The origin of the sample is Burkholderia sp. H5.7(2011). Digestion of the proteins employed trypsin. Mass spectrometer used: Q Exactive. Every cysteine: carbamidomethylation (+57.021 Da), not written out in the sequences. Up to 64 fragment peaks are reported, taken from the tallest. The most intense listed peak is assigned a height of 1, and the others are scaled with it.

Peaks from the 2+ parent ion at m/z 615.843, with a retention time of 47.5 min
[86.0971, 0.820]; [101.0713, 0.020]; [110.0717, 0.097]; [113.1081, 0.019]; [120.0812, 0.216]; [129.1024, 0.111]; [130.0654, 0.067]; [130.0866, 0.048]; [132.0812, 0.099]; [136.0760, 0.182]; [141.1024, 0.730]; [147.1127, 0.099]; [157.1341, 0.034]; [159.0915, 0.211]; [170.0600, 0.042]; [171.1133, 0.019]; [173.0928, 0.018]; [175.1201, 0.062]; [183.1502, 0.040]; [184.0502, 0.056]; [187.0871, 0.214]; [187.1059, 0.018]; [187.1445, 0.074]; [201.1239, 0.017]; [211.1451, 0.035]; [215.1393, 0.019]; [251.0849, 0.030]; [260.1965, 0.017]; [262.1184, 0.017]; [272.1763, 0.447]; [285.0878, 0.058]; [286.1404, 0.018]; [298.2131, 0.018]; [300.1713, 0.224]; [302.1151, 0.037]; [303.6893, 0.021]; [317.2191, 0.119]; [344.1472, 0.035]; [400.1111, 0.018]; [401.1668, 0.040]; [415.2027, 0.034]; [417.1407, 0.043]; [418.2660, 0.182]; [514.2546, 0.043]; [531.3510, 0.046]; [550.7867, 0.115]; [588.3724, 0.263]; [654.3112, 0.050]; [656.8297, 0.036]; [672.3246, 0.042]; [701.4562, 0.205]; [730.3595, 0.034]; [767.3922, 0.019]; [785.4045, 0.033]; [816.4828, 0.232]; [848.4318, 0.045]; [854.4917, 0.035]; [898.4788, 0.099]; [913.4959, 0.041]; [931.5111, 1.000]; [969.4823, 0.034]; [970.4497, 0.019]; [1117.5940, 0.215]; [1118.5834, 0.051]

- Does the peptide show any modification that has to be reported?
  Nope.

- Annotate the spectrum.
  147.11: y1
260.20: y2
317.22: y3
418.27: y4
531.35: y5
588.37: y6
701.46: y7
816.48: y8
931.51: y9
1117.59: y10
300.17: b2
415.20: b3
129.10: y1-H2O
130.09: y1-NH3
913.50: y9-H2O
550.79: y10-NH3^2
272.18: a2
171.11: internal LG
187.14: internal LT-CO
215.14: internal LT
286.14: internal DLG
302.12: internal WD
344.15: internal DDL
401.17: internal DDLG
417.14: internal WDD
86.10: Imm-L/I
159.09: Imm-W

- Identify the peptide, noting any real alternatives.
  LWDDLGLTGIK
Confidence: secure
Not ruled out: none found

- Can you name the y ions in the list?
  y1, y2, y3, y4, y5, y6, y7, y8, y9 and y10.